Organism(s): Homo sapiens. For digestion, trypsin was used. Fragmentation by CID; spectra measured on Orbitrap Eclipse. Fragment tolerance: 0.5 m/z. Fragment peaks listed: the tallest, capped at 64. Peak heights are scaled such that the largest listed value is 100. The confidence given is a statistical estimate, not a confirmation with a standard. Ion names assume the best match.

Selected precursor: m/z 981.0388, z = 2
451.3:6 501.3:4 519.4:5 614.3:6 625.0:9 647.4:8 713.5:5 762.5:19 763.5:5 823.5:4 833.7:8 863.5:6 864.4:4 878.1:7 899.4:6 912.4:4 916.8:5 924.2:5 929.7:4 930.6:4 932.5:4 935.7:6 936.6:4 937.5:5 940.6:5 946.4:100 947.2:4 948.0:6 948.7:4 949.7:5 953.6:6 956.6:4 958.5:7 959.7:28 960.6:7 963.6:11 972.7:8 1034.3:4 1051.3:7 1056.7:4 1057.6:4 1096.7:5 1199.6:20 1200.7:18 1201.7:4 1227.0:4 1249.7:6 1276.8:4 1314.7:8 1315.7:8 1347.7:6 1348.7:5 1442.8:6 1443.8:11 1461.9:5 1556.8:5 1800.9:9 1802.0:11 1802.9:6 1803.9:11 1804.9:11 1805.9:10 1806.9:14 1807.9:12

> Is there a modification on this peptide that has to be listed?
Yes, it is modified: a TMTpro tag on the N-terminus.

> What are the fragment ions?
614.3 [y4+], 713.5 [y5+ +V], 1199.6 [y10+], 1314.7 [y11+ +D], 519.4 [b2+ +[TMTpro]-TL], 647.4 [b3+ +Q], 762.5 [b4+ +D], 863.5 [b5+ +T], 1347.7 [b10+], 958.5 [b6-H2O+], 959.7 [b6-NH3+], 1443.8 [b11-NH3+], 948.7 [a6+], 763.5 [b4+ iso1], 960.6 [b6-NH3+ iso1], 1200.7 [y10+ iso1], 1348.7 [b10+ iso1]

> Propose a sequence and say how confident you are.
#1 [TMTpro]-TLQDTLSNAVIYYR (99%)

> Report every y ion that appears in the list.
y4, y5, y10 and y11.